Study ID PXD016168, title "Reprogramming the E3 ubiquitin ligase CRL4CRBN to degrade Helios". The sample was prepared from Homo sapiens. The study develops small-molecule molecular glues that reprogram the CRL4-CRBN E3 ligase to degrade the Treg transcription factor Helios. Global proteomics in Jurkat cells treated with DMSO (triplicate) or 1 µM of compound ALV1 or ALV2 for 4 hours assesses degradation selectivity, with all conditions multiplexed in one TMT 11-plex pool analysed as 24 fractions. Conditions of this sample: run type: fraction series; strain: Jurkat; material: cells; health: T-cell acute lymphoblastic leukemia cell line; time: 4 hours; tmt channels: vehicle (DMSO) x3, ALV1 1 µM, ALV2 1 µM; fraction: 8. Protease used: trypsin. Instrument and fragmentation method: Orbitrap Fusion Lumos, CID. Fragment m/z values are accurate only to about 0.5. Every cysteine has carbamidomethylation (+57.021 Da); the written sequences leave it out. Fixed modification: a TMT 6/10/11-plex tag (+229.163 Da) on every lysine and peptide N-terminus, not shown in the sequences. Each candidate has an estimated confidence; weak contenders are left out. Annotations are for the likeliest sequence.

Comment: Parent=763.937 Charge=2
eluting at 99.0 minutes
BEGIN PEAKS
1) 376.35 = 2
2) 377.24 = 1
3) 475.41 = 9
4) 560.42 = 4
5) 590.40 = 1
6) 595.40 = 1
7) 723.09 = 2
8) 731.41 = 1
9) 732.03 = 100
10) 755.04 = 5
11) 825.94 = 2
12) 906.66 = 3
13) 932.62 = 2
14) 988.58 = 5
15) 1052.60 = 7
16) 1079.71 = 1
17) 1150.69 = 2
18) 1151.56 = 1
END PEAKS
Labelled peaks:
m/z 376.35: y1+
m/z 475.41: y2+
m/z 590.40: y3+
m/z 595.40: b3+
m/z 755.04: precursor-H2O++
m/z 932.62: y7+
m/z 1052.60: b8+
m/z 1079.71: y8+
Possible identities:
- M[Oxidation]AFGATLDVK [0.99]
Modified residues: oxidation on M1
Molecular formula: C63[13C]8H117N13[15N]2O19S
Calculated mass: 1525.8580 Da
Share of listed intensity explained: 19%
Bonds covered: 5 of 9
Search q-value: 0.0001
Source protein: Protein transport protein Sec23B (SEC23B, Q15437)
Species: Homo sapiens
Measured neutral mass: 1525.859 Da
Stretches of unproven order: M1-A2, G4-L7